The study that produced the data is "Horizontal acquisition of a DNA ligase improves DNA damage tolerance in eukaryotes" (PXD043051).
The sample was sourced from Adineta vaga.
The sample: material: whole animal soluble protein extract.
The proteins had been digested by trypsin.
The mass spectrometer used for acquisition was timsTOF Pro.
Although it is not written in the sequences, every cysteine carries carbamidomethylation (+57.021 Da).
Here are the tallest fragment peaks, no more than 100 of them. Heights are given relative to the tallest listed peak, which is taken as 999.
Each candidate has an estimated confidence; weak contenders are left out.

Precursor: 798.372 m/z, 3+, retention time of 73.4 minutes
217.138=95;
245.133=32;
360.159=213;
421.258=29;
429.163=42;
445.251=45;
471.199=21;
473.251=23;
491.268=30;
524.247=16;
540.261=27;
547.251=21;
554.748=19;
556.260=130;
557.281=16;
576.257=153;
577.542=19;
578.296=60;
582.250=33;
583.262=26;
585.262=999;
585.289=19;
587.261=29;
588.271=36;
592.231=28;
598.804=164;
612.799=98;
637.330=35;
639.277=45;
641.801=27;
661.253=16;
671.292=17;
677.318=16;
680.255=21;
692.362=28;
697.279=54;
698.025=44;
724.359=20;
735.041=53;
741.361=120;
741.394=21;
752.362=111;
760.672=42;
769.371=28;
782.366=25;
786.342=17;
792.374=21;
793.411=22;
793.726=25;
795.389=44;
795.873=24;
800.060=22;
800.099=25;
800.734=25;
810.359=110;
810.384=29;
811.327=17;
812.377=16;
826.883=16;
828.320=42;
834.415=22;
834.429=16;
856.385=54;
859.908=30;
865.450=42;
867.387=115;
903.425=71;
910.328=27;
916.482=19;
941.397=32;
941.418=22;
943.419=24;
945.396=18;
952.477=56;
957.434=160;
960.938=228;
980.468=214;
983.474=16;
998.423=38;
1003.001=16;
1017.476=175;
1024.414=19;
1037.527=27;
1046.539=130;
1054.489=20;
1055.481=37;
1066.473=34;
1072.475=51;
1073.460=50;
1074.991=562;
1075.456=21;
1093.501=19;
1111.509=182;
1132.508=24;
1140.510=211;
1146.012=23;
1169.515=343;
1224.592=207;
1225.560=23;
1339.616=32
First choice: LMDLDSEHLGIPDTDYSCAIK
Match confidence: 0.99
PTMs: only the fixed ones
Calculated monoisotopic mass: 2392.0927 Da
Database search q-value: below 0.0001
Observed mass: 2392.094 Da
Peaks accounted for: 217.138 a2; 245.133 b2; 360.159 b3; 421.258 internal HLGI; 429.163 internal PDTD; 471.199 b8++; 473.251 y4-H2O; 491.268 y4; 547.251 b10-H2O++; 556.260 b10++; 576.257 y10-H2O++; 578.296 y5; 585.262 y10++; 588.271 b5; 612.799 b11++; 641.801 y11++; 741.361 y6; 769.371 b14++; 786.342 b7-H2O; 792.374 precursor-H2O+++; 795.389 y14++; 826.883 b15++; 856.385 y7; 859.908 y15++; 903.425 y16++; 941.397 b8; 957.434 y8; 960.938 y17++; 1017.476 y18++; 1054.489 b9; 1066.473 y19-NH3++; 1072.475 y9; 1074.991 y19++; 1093.501 b10-H2O; 1111.509 b10; 1140.510 y20++; 1169.515 y10; 1224.592 b11; 1339.616 y12